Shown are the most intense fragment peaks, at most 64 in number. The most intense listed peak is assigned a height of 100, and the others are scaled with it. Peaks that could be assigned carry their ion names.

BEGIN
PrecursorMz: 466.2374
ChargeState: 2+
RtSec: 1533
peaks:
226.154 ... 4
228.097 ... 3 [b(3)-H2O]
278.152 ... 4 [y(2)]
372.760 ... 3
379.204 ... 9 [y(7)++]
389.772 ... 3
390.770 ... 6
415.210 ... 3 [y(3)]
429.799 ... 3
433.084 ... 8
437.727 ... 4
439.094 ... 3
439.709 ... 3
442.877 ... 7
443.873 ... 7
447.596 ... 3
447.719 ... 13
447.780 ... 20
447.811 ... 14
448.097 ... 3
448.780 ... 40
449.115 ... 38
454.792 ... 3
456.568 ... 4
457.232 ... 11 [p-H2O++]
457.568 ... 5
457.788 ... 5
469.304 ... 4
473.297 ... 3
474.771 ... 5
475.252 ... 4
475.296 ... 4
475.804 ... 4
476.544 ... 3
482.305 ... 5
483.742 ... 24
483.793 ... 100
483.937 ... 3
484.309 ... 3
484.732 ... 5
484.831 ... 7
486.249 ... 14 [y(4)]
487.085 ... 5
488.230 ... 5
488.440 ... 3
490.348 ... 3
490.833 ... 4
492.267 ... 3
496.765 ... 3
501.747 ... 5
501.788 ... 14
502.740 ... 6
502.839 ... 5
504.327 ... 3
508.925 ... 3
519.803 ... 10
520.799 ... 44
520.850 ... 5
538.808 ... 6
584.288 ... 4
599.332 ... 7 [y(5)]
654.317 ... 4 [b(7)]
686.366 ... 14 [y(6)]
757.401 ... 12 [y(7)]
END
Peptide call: SSASLAHMK - good
PTMs: none
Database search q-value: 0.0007
Protein: Apolipoprotein B-100 (APOB, P04114)
Organism: Homo sapiens
Neutral mass: 930.460 Da

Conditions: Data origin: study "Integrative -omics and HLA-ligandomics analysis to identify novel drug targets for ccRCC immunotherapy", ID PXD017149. Source species: Homo sapiens. Sample details: material: tumor tissue; clinical group: clear cell renal cell carcinoma; extract: HLA class I peptides (W6/32 immunoprecipitation). The peptides were measured without protease digestion. Tandem mass spectra were obtained on LTQ Orbitrap by means of CID fragmentation.